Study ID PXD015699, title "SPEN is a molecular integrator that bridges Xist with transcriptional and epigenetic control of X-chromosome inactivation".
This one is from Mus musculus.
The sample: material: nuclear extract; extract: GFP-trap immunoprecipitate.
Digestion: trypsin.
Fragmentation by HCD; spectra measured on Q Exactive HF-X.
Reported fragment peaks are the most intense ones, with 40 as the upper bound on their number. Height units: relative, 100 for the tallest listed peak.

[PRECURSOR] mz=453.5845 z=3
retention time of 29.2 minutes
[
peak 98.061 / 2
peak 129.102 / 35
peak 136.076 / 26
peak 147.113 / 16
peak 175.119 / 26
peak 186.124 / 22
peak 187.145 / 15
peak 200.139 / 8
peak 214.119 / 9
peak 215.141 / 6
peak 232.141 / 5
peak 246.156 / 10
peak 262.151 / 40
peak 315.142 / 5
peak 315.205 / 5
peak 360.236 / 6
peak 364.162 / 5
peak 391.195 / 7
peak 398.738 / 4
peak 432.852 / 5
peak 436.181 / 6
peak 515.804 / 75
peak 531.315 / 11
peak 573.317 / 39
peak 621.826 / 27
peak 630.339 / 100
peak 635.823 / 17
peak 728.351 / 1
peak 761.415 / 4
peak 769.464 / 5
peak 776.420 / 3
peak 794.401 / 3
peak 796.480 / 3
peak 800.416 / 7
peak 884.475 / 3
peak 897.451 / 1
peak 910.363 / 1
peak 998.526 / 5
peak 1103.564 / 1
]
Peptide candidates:
#1 VNDLRKELESR [near certain]
Molecular formula: C56H99N19O20
Ions assigned:
175.119: y1 +R
262.151: y2 +S
391.195: y3 +E
761.415: y6 +KEL
515.804: y8^2+ +LR
573.317: y9^2+ +D
630.339: y10^2+ +N
214.119: b2 +VN
621.826: y10-17^2+
186.124: a2